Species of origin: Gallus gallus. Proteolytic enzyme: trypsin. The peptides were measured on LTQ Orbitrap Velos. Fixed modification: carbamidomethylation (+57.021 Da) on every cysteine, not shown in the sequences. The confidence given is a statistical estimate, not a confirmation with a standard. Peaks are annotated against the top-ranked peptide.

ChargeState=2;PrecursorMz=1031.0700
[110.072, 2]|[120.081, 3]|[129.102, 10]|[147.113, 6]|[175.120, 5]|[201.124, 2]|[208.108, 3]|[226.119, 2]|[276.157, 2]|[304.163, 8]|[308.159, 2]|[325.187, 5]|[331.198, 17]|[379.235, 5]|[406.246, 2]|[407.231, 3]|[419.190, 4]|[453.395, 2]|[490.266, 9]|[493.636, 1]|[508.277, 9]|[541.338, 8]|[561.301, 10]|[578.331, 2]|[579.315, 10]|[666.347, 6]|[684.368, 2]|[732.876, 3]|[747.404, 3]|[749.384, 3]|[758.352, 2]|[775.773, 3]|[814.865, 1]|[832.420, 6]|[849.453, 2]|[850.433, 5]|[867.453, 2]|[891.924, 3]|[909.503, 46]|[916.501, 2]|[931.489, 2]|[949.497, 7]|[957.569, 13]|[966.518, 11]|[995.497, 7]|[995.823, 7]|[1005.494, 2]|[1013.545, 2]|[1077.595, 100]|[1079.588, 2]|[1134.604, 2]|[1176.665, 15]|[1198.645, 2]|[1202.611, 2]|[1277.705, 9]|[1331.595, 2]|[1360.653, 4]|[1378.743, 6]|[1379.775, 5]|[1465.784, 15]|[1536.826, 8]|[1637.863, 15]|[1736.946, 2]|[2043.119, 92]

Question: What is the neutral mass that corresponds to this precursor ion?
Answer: 2060.125 Da, i.e. (m/z − 1.00728) × 2.

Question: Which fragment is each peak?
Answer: 147.113 [y1]; 331.198 [y3]; 541.338 [y5]; 909.503 [y9]; 1077.595 [y11]; 1176.665 [y12]; 1277.705 [y13]; 1378.743 [y14]; 1465.784 [y15]; 1536.826 [y16]; 1637.863 [y17]; 1736.946 [y18]; 226.119 [b2]; 325.187 [b3]; 129.102 [y1-H2O]; 208.108 [b2-H2O]; 308.159 [b3-NH3]; 406.246 [b4-H2O]; 407.231 [b4-NH3]; 508.277 [b5-NH3]; 578.331 [b6-H2O]; 579.315 [b6-NH3]; 666.347 [b7-NH3]; 867.453 [b9-H2O]; 966.518 [b10-H2O]; 1134.604 [b12-H2O]; 201.124 [int. VT]

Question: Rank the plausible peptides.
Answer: {"QPVVTASTTVPAPPSSPLPSK": "almost certain, 99%"}

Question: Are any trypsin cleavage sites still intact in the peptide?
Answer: None.